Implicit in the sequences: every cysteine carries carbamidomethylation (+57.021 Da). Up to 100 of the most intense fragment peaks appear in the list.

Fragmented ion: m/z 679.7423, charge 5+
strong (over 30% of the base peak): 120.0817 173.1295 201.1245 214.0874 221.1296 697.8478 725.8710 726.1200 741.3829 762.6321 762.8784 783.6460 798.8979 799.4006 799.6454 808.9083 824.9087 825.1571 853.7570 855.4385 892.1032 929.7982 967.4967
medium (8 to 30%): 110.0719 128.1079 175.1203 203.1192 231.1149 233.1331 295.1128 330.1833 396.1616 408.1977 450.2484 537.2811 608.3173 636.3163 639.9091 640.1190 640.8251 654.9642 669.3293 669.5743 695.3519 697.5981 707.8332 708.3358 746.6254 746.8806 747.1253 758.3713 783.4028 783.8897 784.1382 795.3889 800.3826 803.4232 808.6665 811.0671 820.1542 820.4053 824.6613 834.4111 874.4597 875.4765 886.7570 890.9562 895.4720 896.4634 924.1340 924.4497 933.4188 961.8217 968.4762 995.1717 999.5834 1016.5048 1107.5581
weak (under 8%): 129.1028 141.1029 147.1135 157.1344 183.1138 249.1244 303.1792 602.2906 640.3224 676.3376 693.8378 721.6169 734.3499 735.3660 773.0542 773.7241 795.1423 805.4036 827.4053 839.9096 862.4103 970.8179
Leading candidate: VTFM[Oxidation]LLDQNNREHAIDAFRPDLSSASFQR
Confidence: 99%
Modified residues: oxidation on M4; Elemental formula: C147H228N44O47S; Calculated monoisotopic mass: 3393.6524 Da; Error: +6.7 ppm; Intensity explained: 39%; Cleavages seen: 20 of 28; Protein: TNF receptor-associated factor 1 (TRAF1, Q13077); Residues: 345-373; Organism: Homo sapiens; Measured neutral mass: 3393.675 Da; Stretches of unproven order: V1-T2, N10-H13, A17-R19, P20-D21, L22-S23
Identified fragments: 799.4006 y14++ isotope; 967.4967 y25+++; 929.7982 b24+++; 798.8979 y14++; 892.1032 y23+++; 741.3829 y13++; 120.0817 imm F; 173.1295 a2; 855.4385 y15++; 201.1245 b2; 853.7570 y22+++; 890.9562 y16++; 895.4720 y8; 537.2811 y4; 1016.5048 y26+++; 330.1833 b3-H2O; 608.3173 b5; 811.0671 y21+++; 175.1203 y1; 695.3519 y6; 834.4111 b14-H2O++; 396.1616 internal TFM[Oxidation]; 408.1977 internal FM[Oxidation]L; 1107.5581 y10; 110.0719 imm H; 450.2484 y3; 183.1138 b2-H2O; 773.0542 y20+++; 676.3376 prec-NH3^5; 303.1792 y2

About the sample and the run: The sample material stems from Homo sapiens. enzyme=trypsin. Peptide fragmentation: HCD.